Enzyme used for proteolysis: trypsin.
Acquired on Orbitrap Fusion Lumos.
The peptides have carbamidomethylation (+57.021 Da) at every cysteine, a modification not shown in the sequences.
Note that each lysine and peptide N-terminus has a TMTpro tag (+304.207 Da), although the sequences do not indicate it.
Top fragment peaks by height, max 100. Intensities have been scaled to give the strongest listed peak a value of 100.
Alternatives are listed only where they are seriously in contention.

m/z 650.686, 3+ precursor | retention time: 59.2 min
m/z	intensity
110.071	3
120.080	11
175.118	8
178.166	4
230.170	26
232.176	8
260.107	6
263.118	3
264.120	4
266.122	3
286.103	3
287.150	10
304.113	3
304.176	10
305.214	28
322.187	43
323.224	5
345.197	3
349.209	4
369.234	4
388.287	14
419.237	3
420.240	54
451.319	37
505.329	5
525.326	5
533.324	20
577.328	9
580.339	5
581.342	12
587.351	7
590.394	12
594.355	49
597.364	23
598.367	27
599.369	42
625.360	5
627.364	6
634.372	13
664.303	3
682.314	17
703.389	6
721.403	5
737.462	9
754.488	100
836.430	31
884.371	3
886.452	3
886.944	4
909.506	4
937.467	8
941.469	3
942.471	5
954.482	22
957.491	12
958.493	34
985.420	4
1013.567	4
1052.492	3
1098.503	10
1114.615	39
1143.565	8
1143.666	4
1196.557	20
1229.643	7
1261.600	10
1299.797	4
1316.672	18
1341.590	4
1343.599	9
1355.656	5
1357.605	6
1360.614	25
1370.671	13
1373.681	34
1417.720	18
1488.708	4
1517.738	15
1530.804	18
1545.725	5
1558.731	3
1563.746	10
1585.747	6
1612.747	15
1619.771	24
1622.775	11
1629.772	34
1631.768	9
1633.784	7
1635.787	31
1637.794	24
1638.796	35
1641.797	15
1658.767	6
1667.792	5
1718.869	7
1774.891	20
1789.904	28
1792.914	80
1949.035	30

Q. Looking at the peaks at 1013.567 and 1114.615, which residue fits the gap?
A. gap=101.048; residue=threonine (T); residue mass=101.048

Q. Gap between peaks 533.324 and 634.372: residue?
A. Between the peaks lies a gap of 101.048, matching threonine (T), for which the residue mass is 101.048.

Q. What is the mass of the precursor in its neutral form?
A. That works out to 1949.036 Da: (m/z − 1.00728) × 3.

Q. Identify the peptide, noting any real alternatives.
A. DITSDTSGDFRK
Chance of being right: 0.99
Lower-ranked matches: none in contention

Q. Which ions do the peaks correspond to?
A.
120.080  Imm-F
286.103  internal TSD-18
304.113  internal TSD
305.214  cleaved tag
369.234  y3-17^2
420.240  b1
451.319  y1
505.329  a2
533.324  b2
590.394  y2-17
634.372  b3
703.389  b4-18
721.403  b4
737.462  y3-17
754.488  y3
836.430  b5
909.506  y5-17
1013.567  y6
1114.615  y7
1196.557  b9
1229.643  y8
1316.672  y9
1417.720  y10
1530.804  y11

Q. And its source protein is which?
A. Annexin A1 (Anxa1, P10107), residues 167 to 178.

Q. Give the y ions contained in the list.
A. y1, y3, y6, y7, y8, y9, y10 and y11.